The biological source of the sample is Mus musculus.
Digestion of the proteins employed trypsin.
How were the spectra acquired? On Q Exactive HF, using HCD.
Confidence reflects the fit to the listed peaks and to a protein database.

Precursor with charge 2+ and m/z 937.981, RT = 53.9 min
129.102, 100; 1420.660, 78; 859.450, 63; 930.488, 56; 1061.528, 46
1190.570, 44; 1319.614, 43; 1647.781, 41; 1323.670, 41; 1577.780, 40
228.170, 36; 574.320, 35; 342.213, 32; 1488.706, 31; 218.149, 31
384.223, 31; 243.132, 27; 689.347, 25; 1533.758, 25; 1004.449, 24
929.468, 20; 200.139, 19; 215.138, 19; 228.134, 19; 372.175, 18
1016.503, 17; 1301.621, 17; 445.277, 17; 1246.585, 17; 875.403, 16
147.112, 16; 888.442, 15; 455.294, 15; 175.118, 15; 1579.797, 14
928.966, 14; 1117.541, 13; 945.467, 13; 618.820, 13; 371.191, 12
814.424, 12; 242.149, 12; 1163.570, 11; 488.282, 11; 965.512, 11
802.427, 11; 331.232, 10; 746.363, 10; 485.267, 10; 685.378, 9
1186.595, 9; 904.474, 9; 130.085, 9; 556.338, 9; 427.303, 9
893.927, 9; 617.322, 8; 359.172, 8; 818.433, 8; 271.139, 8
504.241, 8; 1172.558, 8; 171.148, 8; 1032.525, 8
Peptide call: VKNLTEEMAGLDENIAK (0.99)
Modified residues: none
Molecular formula: C79H135N21O29S
Theoretical neutral mass: 1873.9455 Da
Explained intensity: 68%
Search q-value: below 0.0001
Order not shown by the fragments: none
Fragment ions: 147.112 y1; 218.149 y2; 331.232 y3; 445.277 y4; 574.320 y5; 689.347 y6; 802.427 y7; 859.450 y8; 930.488 y9; 1061.528 y10; 1190.570 y11; 1319.614 y12; 1420.660 y13; 1533.758 y14; 1647.781 y15; 888.442 y16 2+; 228.170 b2; 342.213 b3; 455.294 b4; 556.338 b5; 685.378 b6; 814.424 b7; 945.467 b8; 1016.503 b9; 1186.595 b11; 1301.621 b12; 129.102 y1-H2O; 130.085 y1-NH3; 200.139 y2-H2O; 1172.558 y11-H2O; 427.303 a4; 928.966 parent-H2O 2+; 929.468 parent-NH3 2+; 215.138 internal LT; 228.134 internal NL; 242.149 internal AGL